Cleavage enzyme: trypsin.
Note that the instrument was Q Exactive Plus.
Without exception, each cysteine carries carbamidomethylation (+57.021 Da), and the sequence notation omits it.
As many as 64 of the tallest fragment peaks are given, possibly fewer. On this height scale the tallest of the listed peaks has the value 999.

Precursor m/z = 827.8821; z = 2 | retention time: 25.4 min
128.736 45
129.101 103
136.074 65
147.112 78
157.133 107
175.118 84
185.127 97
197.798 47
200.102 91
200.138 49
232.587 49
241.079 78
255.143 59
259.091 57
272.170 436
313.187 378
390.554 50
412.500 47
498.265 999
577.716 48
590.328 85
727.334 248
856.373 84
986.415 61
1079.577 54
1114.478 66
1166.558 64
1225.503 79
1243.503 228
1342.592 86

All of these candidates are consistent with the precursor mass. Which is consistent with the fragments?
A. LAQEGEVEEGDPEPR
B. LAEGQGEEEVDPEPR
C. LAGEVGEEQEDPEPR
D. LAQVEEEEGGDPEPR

Answer D: LAQVEEEEGGDPEPR. How many b and y ions match? 6 for A, 4 for B, 4 for C and 8 for D.

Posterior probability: 99%
Interpreted peaks:
175.118,y1 +R
272.170,y2 +P
498.265,y4 +PE
727.334,y7 +GGD
856.373,y8 +E
1243.503,y11 +EEE
185.127,b2 +LA
313.187,b3 +Q
255.143,y2-NH3
1225.503,y11-H2O
157.133,a2
200.102,internal AQ
241.079,internal EE-H2O
259.091,internal EE